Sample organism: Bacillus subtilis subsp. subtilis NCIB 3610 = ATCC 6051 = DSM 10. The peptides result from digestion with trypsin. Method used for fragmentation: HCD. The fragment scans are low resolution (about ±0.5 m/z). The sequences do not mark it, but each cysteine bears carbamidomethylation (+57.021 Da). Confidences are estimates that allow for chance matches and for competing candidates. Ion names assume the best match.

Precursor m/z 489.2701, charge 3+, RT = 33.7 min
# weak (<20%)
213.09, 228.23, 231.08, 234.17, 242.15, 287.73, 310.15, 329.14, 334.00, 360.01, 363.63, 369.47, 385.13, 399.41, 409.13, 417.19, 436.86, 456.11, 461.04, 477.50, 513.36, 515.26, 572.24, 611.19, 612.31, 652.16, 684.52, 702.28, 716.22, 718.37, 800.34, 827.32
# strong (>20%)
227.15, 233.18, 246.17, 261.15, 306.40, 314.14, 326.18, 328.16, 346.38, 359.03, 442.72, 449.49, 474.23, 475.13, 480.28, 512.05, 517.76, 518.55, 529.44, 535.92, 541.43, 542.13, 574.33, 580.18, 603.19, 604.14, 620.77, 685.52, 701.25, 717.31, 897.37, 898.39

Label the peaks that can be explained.
ion	m/z
b2+	227.15
y2+	246.17
b3-H2O+	310.15
b3+	328.16
b6++	334.00
y3+	409.13
y7++	449.49
y8++	513.36
b9++	529.44
y4+	572.24
y5+	701.25
y6+	800.34
y7+	897.37

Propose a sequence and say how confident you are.
PETLKPVEYYVK [99%]

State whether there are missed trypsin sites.
No missed sites.

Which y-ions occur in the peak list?
y2, y3, y4, y5, y6, y7 and y8.

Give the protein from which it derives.
Uracil phosphoribosyltransferase (upp, P39149), residues 106 to 117.

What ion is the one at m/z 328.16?
m/z 328.16 represents b3+, namely the first 3 residues (PET), charge 1+.